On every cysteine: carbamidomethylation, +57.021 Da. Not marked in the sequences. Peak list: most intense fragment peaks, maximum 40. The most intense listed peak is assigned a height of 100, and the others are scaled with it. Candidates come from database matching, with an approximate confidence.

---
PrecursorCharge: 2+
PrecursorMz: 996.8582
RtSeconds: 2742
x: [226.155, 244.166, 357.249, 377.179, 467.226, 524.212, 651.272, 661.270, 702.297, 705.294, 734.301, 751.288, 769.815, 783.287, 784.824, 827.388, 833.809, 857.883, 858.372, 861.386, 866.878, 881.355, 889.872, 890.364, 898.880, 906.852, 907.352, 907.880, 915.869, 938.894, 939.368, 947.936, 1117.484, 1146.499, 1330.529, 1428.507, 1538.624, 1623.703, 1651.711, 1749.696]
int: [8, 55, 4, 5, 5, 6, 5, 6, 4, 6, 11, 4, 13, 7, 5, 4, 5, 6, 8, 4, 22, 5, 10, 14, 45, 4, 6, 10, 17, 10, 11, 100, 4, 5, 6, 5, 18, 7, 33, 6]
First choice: DLTHS[Phospho]DSES[Phospho]SLHM[Oxidation]SDR - about even; alternatively DLTHS[Phospho]DS[Phospho]ESSLHM[Oxidation]SDR - less likely
Protein match: Stromal interaction molecule 1 (STIM1, Q13586)
Annotated peaks, taking the likeliest candidate: 377.179 y3 | 467.226 b4 | 524.212 y4 | 651.272 b6-H3PO4 | 661.270 y5 | 783.287 y13-H3PO4^2 | 833.809 y14-H3PO4^2 | 861.386 y7 | 1428.507 y12-H3PO4

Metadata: organism=Homo sapiens. Conditions of this sample: strain: Jurkat (CD22BBz CAR clone) co-incubated with NALM6; material: cells; time: 15 min co-incubation; extract: phosphopeptides (TiO2 and Fe-NTA enrichment); fraction: high pH fraction 5. Proteolysis was carried out with trypsin. Recorded with HCD fragmentation (instrument: Q Exactive HF-X).